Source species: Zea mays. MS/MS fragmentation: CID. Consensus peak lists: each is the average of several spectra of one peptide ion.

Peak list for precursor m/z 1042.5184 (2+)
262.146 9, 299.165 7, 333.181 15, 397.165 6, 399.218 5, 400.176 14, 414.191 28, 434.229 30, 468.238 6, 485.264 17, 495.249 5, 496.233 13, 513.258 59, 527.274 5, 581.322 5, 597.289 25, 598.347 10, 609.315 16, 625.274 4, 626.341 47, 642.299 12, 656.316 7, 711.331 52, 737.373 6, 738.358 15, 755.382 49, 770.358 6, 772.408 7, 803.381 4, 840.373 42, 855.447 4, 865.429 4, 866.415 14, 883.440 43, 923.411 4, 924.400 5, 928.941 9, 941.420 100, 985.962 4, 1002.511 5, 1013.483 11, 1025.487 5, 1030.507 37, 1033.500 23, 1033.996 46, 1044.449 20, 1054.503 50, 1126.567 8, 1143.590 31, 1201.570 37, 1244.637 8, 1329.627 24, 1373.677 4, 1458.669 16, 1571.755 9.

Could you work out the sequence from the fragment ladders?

In neutral form, the 2+ precursor at m/z 1042.5184 has a mass of 2083.022 Da.

y series from the C-terminal end, starting value H2O + H+ (19.018):
y2 262.146: +243.128 = a gap that may be D + K, or R + S (this step gives no order)
y3 333.181: +71.035 = A
y4 434.229: +101.048 = T
y5 597.289: +163.060 = Y
y6 711.331: +114.042 = N
y7 840.373: +129.042 = E
y8 941.420: +101.047 = T
y9 1054.503: +113.083 = L/I
y10 1201.570: +147.067 = F
y11 1329.627: +128.057 = Q
y12 1458.669: +129.042 = E
y13 1571.755: +113.086 = L/I
Taking the last y ion from MH+ leaves 512.27 = an unread stretch

b series from the N-terminal end, starting value H+ (1.007):
b? 299.165: +298.158 = an unread stretch
b? 414.191: +115.026 = D
b? 513.258: +99.067 = V
b? 626.341: +113.083 = L/I
b? 755.382: +129.041 = E
b? 883.440: +128.058 = Q
b? 1030.507: +147.067 = F
b? 1143.590: +113.083 = L/I
b? 1244.637: +101.047 = T
b? 1373.677: +129.040 = E

What the steps support is <298.158>DVLEQFLTENYTA<243.128>; they leave the rest open. L is written for L/I.

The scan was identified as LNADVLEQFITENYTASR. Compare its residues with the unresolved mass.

LNA weighs 298.164, for the gap of 298.158.
SR weighs 243.133, for the gap of 243.128.
Peptide mass: 2083.022 Da (calculated).

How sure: 0.99
Annotated peaks: 941.420 = y8, 513.258 = b5, 711.331 = y6, 1054.503 = y9, 755.382 = b7, 626.341 = b6, 1033.996 = precursor-NH3 2+, 883.440 = b8, 840.373 = y7, 1201.570 = y10, 1030.507 = b9, 1143.590 = b10, 434.229 = y4, 414.191 = b4, 597.289 = y5, 1329.627 = y11, 1033.500 = precursor-H2O 2+, 485.264 = a5, 1458.669 = y12, 609.315 = b6-NH3, 333.181 = y3, 738.358 = b7-NH3, 400.176 = int(NADV), 866.415 = b8-NH3, 496.233 = b5-NH3, 1013.483 = b9-NH3, 598.347 = a6, 262.146 = y2, 928.941 = y16 2+, 1571.755 = y13, 1244.637 = b11, 1126.567 = b10-NH3, 656.316 = y11-H2O 2+, 299.165 = b3, 397.165 = b4-NH3, 737.373 = b7-H2O, 399.218 = int(ADVL), 495.249 = b5-H2O, 924.400 = y8-NH3, 1002.511 = a9, 923.411 = y8-H2O, 1373.677 = b12, 985.962 = y17 2+, 855.447 = a8, 865.429 = b8-H2O